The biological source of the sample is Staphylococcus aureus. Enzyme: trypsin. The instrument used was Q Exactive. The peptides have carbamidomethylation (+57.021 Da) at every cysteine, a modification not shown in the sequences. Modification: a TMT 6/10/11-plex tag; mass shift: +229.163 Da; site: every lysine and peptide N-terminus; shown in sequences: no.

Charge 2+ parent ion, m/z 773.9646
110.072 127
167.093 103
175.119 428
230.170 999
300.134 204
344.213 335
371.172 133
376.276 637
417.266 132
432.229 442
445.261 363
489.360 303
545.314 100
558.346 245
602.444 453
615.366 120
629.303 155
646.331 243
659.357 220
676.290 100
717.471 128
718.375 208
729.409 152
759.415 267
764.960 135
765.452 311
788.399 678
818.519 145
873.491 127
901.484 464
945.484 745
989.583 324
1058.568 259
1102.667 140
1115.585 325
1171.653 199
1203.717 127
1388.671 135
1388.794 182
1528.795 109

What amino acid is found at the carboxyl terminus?
Lysine, written K.

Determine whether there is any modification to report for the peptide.
No, nothing to report.

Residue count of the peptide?
A total of 10 residues.

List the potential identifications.
NTLGNTDIIK [0.99]

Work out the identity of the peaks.
230.170 is intact tag, 945.484 is b7, 376.276 is y1, 602.444 is y3, 445.261 is b2, 344.213 is b1, 989.583 is y7, 765.452 is p-NH3^2, 489.360 is y2, 1058.568 is b8, 558.346 is b3, 1171.653 is b9, 729.409 is b5, 818.519 is y5, 1102.667 is y8, 764.960 is p-H2O^2, 417.266 is a2, 717.471 is y4, 1203.717 is y9, 615.366 is b4

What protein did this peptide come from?
Trigger factor (tig, P66934), residues 399 to 408.

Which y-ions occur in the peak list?
y1, y2, y3, y4, y5, y7, y8 and y9.